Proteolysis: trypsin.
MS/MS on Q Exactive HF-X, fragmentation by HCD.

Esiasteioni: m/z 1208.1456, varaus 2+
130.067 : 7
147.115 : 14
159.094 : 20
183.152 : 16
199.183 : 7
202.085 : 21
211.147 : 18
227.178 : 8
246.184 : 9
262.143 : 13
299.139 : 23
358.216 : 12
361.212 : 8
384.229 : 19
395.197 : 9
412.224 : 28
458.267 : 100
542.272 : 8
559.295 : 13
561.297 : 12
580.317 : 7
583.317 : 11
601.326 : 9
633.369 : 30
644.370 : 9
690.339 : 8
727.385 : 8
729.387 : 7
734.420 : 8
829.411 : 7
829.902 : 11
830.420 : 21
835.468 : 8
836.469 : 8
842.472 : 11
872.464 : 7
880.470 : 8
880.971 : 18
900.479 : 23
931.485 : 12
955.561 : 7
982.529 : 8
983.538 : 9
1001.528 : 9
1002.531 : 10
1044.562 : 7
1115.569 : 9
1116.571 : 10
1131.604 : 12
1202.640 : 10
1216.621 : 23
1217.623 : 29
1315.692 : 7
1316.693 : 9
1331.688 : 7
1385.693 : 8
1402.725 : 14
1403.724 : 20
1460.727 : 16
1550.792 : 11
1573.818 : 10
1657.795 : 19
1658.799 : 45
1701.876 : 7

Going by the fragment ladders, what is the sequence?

The precursor sits at m/z 1208.1456 with charge 2+, so the neutral mass is 2414.277 Da.

Series: y; read from: C-terminus; start: water plus a proton (19.018):
y1 147.115: +128.097 = K
y2 262.143: +115.028 = D
y3 361.212: +99.069 = V
y4 458.267: +97.055 = P
y6 644.370: +186.103 = a mass that would fit S + V
y ion 931.485: +287.115 = a mass that would fit T + W
y ion 1044.562: +113.077 = L/I
y ion 1131.604: +87.042 = S
y ion 1202.640: +71.036 = A
y ion 1331.688: +129.048 = E
y ion 1460.727: +129.039 = E
y ion 1573.818: +113.091 = L/I
y ion 1701.876: +128.058 = Q
The gap from the last y ion to the whole peptide (MH+) is 713.41, which corresponds to an unassigned stretch

b ions in order from the N-terminus, measured from a proton (1.007):
b2 227.178: +226.171 = possibly L/I + L/I
b ion 601.326: +374.148 = an unassigned stretch
b ion 842.472: +241.146 = a mass that would fit L/I + Q
b ion 955.561: +113.089 = L/I

b 601.326 plus y 1701.876 differs from the neutral mass plus two protons by 113.09 = L/I

These steps get as far as <226.171><374.148>LQLEEASL<287.115><186.103>PVDK, leaving the gaps open. Leu and Ile weigh the same, so both are written L.

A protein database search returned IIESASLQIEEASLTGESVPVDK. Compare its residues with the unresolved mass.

The gap of 226.171 is II, calculated 226.168.
The gap of 374.148 is ESAS, calculated 374.144.
The gap of 287.115 is TGE, calculated 287.112.
The gap of 186.103 is SV, calculated 186.100.
Its calculated mass is 2414.243 Da, and the precursor gives 2414.277.

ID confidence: firm, 99%
Peak labels: [(147.12, "y1"), (262.14, "y2"), (361.21, "y3"), (458.27, "y4"), (644.37, "y6"), (931.49, "y9"), (1044.56, "y10"), (1131.60, "y11"), (1202.64, "y12"), (1331.69, "y13"), (1460.73, "y14"), (1573.82, "y15"), (1701.88, "y16"), (227.18, "b2"), (601.33, "b6"), (842.47, "b8"), (955.56, "b9"), (583.32, "b6-H2O"), (199.18, "a2")]